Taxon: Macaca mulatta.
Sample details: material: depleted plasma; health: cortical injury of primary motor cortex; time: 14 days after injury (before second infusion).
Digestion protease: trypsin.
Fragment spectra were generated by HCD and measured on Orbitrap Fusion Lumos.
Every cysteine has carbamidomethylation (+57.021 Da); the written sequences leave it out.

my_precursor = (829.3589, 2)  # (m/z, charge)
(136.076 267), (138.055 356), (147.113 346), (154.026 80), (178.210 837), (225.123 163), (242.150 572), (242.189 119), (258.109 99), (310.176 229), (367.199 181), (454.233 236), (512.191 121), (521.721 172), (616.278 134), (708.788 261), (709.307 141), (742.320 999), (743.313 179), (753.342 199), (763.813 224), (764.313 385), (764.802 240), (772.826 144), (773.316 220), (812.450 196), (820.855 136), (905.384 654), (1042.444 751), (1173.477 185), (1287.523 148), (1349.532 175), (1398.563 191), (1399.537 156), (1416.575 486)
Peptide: IQENMHYGCASGYK
Confidence in the match: confident, 99%
Modified residues: only the fixed ones | Molecular formula: C70H104N20O23S2 | Theoretical neutral mass: 1656.7025 Da | Bonds covered: 11 of 13 | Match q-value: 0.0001 | Protein match: Coagulation factor XIII B chain (F13B, F6XAB8) | Protein positions: 110-123 | Species: Macaca mulatta | Residues the ladder does not order: G8-A10
Explained peaks: 136.08 Imm-Y | 147.11 y1 | 225.12 b2-17 | 242.15 b2 | 258.11 int(QE) | 310.18 y2 | 367.20 y3 | 454.23 y4 | 512.19 int(ENMH) | 521.72 y9^2+ | 616.28 b5 | 708.79 y12^2+ | 742.32 y7 | 753.34 b6 | 763.81 y13-18^2+ | 764.31 y13-17^2+ | 772.83 y13^2+ | 820.86 precursor-17^2+ | 905.38 y8 | 1042.44 y9 | 1173.48 y10 | 1287.52 y11 | 1398.56 y12-18 | 1399.54 y12-17 | 1416.58 y12